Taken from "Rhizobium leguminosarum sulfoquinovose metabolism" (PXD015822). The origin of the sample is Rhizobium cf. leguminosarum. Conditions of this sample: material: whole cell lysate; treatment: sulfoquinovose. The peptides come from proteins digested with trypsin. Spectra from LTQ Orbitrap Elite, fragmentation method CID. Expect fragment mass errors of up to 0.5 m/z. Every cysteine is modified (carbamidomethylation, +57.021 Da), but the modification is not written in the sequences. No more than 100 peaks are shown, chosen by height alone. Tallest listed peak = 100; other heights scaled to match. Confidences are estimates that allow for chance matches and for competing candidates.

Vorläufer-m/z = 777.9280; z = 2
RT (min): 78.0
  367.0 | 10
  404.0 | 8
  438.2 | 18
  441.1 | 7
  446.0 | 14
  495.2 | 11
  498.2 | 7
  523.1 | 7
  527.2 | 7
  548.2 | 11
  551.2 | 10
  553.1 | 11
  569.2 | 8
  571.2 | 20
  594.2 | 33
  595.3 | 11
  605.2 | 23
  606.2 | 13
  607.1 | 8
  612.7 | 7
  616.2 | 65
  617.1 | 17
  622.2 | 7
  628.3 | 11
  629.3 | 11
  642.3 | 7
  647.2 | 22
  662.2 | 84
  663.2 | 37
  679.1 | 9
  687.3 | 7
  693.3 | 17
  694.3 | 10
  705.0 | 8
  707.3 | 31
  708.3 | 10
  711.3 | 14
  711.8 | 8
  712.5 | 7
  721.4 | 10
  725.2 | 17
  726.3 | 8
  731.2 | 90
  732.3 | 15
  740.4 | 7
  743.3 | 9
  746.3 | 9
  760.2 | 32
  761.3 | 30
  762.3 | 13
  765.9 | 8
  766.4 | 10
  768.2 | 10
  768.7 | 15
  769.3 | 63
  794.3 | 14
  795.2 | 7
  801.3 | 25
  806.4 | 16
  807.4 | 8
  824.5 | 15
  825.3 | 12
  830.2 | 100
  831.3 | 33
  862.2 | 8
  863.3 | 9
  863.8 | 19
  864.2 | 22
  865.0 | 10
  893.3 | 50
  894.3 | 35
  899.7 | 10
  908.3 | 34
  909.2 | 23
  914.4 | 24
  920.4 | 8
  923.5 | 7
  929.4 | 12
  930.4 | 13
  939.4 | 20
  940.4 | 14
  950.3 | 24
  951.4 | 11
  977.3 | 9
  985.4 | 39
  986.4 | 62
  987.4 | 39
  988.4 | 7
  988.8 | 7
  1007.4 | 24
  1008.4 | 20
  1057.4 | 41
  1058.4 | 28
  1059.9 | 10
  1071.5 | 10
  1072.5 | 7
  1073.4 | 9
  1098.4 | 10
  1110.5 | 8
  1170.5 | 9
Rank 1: IALSIAGVVDPDTQR
Confidence in the match: 0.99
Next best: none close
Calculated monoisotopic mass: 1553.8413 Da
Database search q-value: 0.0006
Neutral mass: 1553.841 Da
Explained peaks: 830.2 y7, 731.2 y6, 616.2 y5, 986.4 y9, 1057.4 y10, 987.4 y9 isotope, 831.3 y7 isotope, 707.3 b8-18, 1058.4 y10 isotope, 939.4 b10, 617.1 y5 isotope, 806.4 b9-18, 824.5 b9, 732.3 y6 isotope, 940.4 b10 isotope, 929.4 y8, 629.3 y12(2+), 708.3 b8-18 isotope, 551.2 b6-18, 721.4 y14(2+), 1170.5 y11, 569.2 b6, 404.0 y3, 807.4 b9-18 isotope, 498.2 b5